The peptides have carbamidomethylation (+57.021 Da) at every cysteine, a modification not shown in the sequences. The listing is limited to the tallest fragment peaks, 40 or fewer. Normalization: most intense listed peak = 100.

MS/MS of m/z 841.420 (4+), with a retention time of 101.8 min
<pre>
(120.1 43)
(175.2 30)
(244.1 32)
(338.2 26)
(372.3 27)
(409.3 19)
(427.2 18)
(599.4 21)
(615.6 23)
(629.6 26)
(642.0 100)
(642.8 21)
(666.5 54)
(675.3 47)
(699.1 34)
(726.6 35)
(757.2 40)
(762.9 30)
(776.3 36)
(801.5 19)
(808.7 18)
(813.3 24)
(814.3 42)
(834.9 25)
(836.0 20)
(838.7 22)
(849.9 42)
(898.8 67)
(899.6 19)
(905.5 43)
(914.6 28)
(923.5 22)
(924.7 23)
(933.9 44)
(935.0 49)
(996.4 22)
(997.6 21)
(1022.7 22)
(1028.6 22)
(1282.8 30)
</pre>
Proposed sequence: (carb)-MYIHTSFPNNTFALGLDDPGTILWQDKPK
Confidence in the match: 0.85
Other possibilities: none in contention
Intensity explained: 53%
Bonds covered: 14 of 28
Protein: Methanol dehydrogenase, alpha subunit (mxaF, A0A1P8QPB7)
Protein positions: 92-120
Taxon: Methylorubrum extorquens
Measured neutral mass: 3361.651 Da
Residues whose order the peaks leave open: I3-S6, P8-T11, L14-L16, P19-I22, Q25-D26, P28-K29
Explained peaks: 120.1: F immonium | 175.2: b1 | 244.1: y2 | 338.2: b2 | 372.3: y3 | 599.4: y16 3+ | 615.6: y5 | 642.0: y11 2+ | 675.3: b11 2+ | 757.2: y13 2+ | 776.3: b6 | 801.5: y6 | 898.8: y16 2+ | 905.5: b7-H2O | 914.6: y7 | 923.5: b7 | 933.9: y17 2+ | 1282.8: y11

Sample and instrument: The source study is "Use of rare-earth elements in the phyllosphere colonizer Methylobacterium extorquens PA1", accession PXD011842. The sample under study is from Methylorubrum extorquens PA1. Conditions of this sample: strain: PA1; material: bacterial cells. Protease: trypsin. Mass spectrometer Orbitrap Fusion, fragmentation HCD. Fragment m/z values are accurate only to about 0.5.